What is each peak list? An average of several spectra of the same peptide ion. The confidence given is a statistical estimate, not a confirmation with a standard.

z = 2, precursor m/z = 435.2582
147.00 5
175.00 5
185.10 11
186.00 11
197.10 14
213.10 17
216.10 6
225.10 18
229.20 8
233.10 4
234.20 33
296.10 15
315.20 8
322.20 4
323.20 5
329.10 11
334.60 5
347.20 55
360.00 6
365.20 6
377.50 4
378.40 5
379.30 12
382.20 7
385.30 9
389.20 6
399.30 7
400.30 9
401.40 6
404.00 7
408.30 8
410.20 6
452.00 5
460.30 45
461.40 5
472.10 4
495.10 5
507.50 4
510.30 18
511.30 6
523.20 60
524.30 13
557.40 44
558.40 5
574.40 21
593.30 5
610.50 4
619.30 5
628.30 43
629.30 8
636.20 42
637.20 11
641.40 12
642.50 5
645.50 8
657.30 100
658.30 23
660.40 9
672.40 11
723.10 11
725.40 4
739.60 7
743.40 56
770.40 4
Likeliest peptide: E[-18.0106]IANILSK, very high, 99%
Calculated monoisotopic mass: 868.5018 Da | Backbone bonds with an ion: 6 of 7 | Protein match: Prohibitin-2 (phb2, O94550) | Residues: 263-270 | Taxon: Schizosaccharomyces pombe
Identified fragments:
147.00: y1
197.10: a2
216.10: y2-H2O
225.10: b2
234.20: y2
296.10: b3
329.10: y3-H2O
347.20: y3
382.20: a4
410.20: b4
460.30: y4
461.40: y4 13C
523.20: b5
524.30: b5 13C
574.40: y5
619.30: b6-NH3
636.20: b6
637.20: b6 13C
645.50: y6

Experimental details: Taxon: Schizosaccharomyces pombe. Fragmented using CID. Fragments were measured at unit resolution, so match them within 0.5 m/z.